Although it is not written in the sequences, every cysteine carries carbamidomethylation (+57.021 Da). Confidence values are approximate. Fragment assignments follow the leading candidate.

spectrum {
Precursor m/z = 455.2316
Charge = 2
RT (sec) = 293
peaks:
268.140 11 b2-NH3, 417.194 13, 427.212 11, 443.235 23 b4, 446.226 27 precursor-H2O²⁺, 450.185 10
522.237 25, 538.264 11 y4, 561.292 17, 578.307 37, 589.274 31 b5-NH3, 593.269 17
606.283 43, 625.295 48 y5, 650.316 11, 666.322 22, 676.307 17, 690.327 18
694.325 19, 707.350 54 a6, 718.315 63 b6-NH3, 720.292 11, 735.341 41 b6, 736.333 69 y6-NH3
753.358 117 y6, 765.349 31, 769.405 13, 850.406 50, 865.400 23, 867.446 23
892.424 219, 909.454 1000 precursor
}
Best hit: RQSAYER
How sure: 98%
Modified residues: none
Elemental formula: C37H60N14O13
Mass error: +2.4 ppm
Explained intensity: 70%
Protein match: IQ motif and SEC7 domain-containing protein 1 (Iqsec1, Q8R0S2)
Organism: Mus musculus
Order not fixed by the main ion series: Y5-E6

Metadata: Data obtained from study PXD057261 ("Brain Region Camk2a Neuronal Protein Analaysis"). Sample from Mus musculus. The sample: extract: BONCAT-labelled protein enrichment (DBCO beads). Digested with trypsin. The spectra were recorded on timsTOF Pro.